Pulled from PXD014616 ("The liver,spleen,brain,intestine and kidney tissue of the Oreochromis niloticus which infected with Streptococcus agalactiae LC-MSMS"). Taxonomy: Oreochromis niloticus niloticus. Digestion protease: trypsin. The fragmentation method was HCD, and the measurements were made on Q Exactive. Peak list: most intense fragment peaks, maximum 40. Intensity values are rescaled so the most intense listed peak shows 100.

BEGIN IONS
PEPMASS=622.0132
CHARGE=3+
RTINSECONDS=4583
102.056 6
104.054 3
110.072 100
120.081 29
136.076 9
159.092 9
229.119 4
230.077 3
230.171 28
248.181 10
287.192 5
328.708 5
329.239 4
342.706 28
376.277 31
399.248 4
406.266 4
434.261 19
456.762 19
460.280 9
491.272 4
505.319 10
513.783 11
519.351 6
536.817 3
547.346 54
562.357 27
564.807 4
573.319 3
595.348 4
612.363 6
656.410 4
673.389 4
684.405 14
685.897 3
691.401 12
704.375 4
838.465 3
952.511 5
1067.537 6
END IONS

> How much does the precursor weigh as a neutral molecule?
Evaluating 3 × (m/z − 1.00728) gives 1863.018 Da.

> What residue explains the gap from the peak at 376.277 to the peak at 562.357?
A gap of 186.080 fits tryptophan (W), residue mass 186.079.

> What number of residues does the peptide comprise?
The peptide has 11 residues.

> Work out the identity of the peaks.
102.056 immonium E
110.072 immonium H
120.081 immonium F
159.092 immonium W
229.119 internal-LD
230.077 internal-DN
230.171 intact tag
287.192 b1
342.706 b4++
376.277 y1
399.248 b5++
406.266 a2
434.261 b2
456.762 b6++
513.783 b7++
519.351 a3
547.346 b3
562.357 y2
656.410 a4
673.389 y3-H2O
684.405 b4
691.401 y3
838.465 y4
952.511 y5
1067.537 y6

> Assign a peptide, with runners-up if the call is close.
(+229.16)-GFLHLDNFEWK(+229.16)
How sure: 0.99

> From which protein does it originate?
Uncharacterized protein (I3K3W7), residues 175 to 185; the same sequence is also encoded elsewhere (other genes: 2).

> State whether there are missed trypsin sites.
No missed sites.